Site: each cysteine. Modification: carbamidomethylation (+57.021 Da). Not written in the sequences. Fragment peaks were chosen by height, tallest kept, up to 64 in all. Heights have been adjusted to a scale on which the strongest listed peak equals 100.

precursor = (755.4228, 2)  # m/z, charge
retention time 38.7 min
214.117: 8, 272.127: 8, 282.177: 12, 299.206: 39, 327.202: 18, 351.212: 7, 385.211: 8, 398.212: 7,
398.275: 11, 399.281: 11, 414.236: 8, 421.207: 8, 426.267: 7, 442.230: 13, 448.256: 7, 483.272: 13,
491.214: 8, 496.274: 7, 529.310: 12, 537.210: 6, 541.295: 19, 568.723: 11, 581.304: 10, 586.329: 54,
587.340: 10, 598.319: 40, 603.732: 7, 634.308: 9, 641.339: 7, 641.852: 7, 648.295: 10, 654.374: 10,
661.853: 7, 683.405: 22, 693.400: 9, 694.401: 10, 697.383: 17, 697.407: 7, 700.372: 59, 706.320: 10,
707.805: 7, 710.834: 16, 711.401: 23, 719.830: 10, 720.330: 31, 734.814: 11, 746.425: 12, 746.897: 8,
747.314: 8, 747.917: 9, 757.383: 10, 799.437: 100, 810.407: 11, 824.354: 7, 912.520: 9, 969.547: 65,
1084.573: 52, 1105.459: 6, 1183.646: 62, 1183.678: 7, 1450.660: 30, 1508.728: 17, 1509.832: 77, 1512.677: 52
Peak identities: 529.310: y5 | 586.329: y6 +G | 700.372: y7 +N | 799.437: y8 +V | 912.520: y9 +I | 969.547: y10 +G | 1084.573: y11 +D | 1183.646: y12 +V | 641.852: y13^2+ +V | 327.202: b4 | 426.267: b5 +V | 541.295: b6 +D | 598.319: b7 +G | 711.401: b8 +I | 448.256: y9-NH3^2+ | 661.853: y14-NH3^2+ | 693.400: b8-H2O | 299.206: a4 | 398.275: a5 | 683.405: a8 | 746.425: parent-H2O^2+ | 746.897: parent-NH3^2+ | 1509.832: parent | 214.117: int VN
Matches: {"GLGVVDGIVNGPGLSR": "very high"}
Chemical formula: C65H112N20O21; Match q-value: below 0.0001; Residues the ladder does not order: G1-G3, P12-R16

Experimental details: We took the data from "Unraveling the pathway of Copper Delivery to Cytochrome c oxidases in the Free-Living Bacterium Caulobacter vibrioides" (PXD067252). Source species: Caulobacter vibrioides NA1000. Experimental condition: strain: NA1000; material: whole cells. Protease for the digest: trypsin. Acquired on timsTOF Pro.